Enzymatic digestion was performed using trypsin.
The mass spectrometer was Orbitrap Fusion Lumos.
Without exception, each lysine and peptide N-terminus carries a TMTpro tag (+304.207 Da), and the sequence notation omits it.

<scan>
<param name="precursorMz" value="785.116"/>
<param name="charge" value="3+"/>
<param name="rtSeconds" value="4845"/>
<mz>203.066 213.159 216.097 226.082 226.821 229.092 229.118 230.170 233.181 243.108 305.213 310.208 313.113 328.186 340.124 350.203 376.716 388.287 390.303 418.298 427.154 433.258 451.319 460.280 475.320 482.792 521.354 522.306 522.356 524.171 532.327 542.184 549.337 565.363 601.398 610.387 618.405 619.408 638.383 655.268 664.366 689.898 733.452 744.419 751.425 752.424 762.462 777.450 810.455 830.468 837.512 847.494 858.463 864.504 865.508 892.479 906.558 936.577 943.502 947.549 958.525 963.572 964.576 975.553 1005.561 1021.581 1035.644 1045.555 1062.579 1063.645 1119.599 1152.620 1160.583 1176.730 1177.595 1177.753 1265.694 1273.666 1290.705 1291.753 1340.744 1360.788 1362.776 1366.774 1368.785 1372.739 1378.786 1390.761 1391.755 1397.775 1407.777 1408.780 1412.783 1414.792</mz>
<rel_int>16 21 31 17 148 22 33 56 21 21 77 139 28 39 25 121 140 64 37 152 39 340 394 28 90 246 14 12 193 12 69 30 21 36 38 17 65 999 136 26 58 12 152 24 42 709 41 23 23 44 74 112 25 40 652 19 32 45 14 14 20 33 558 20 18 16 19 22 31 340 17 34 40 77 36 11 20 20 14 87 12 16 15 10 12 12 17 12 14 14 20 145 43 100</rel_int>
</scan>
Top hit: LGYNLVVLDSQNNPAK [confident, 99%]
Modifications: only the fixed ones
Share of listed intensity explained: 69%
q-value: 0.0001
Measured neutral mass: 2352.326 Da
Order taken from the database: none
Ion assignments:
m/z 203.066: DS internal
m/z 213.159: LV internal
m/z 216.097: SQ internal
m/z 229.092: NN internal
m/z 229.118: LD internal
m/z 243.108: QN internal
m/z 305.213: cleaved tag
m/z 310.208: y3(2+)
m/z 328.186: VLD internal
m/z 390.303: a1
m/z 418.298: b1
m/z 451.319: y1
m/z 475.320: b2
m/z 522.356: y2
m/z 601.398: y3-H2O
m/z 610.387: a3
m/z 619.408: y3
m/z 638.383: b3
m/z 733.452: y4
m/z 752.424: b4
m/z 830.468: y5-NH3
m/z 837.512: a5
m/z 847.494: y5
m/z 865.508: b5
m/z 936.577: a6
m/z 947.549: b6-NH3
m/z 958.525: y6-NH3
m/z 964.576: b6
m/z 975.553: y6
m/z 1035.644: a7
m/z 1045.555: y7-NH3
m/z 1062.579: y7
m/z 1063.645: b7
m/z 1160.583: y8-NH3
m/z 1176.730: b8
m/z 1273.666: y9-NH3
m/z 1290.705: y9
m/z 1291.753: b9
m/z 1360.788: b10-H2O
m/z 1372.739: y10-NH3
m/z 1378.786: b10